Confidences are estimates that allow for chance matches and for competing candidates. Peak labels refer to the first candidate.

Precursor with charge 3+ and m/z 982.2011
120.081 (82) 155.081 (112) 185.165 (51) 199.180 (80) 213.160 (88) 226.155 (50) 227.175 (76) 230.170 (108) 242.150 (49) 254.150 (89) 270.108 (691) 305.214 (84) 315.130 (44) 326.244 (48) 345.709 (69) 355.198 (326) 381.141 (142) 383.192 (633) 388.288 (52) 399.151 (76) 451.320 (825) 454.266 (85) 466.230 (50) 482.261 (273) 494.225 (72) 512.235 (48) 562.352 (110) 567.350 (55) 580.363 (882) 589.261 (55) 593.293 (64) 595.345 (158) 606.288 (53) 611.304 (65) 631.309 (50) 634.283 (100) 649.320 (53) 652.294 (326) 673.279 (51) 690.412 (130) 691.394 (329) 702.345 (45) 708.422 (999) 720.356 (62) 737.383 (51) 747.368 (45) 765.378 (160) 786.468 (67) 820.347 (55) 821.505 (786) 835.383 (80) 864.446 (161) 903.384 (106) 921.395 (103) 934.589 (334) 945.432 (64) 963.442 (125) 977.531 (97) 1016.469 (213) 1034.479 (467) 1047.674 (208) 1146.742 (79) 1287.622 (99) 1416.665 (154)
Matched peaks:
imm F: 120.081
int. PG: 155.081
int. IV-CO: 185.165
int. LL-CO: 199.180
int. IV: 213.160
int. LL: 227.175
int. LQ: 242.150
int. PGV: 254.150
int. PGD: 270.108
tag ion: 305.214
int. ADQ: 315.130
int. IVL: 326.244
y3-H2O++: 345.709
int. PGVE: 383.192
int. EPGD: 399.151
y1: 451.320
int. PGDIV: 482.261
y2-H2O: 562.352
y2: 580.363
int. PGDIVL: 595.345
b6-H2O: 631.309
b6: 649.320
y3-H2O: 690.412
y3-NH3: 691.394
b7-H2O: 702.345
y3: 708.422
b7: 720.356
y4: 821.505
b8: 835.383
y5: 934.589
b9-H2O: 945.432
b9: 963.442
b10-H2O: 1016.469
b10: 1034.479
y6: 1047.674
y7: 1146.742
b13: 1287.622
b14: 1416.665
Possible identities: {"ITFTGEADQAPGVEPGDIVLLLQEK[TMTpro]": "confident, 99%"}
Mods: a TMTpro tag on K25; Formula: C126[13C]7H215N29[15N]2O43; Calculated monoisotopic mass: 2943.5766 Da; Error: +1.7 ppm; Intensity explained: 78%; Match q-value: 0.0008; Source protein: DnaJ homolog subfamily A member 2 (Dnaja2, Q9QYJ0); Taxon: Mus musculus; Precursor neutral mass: 2943.581 Da; Order not shown by the fragments: I1-E6, P11-V13, P15-I18

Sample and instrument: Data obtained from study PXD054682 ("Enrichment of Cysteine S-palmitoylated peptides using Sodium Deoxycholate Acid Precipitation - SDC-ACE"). The study covers Acyrthosiphon pisum and Mus musculus. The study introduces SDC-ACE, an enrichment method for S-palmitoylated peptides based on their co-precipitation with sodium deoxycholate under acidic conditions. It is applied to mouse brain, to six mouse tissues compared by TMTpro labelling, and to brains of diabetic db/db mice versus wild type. Digestion enzyme: trypsin. Fragmentation used: HCD.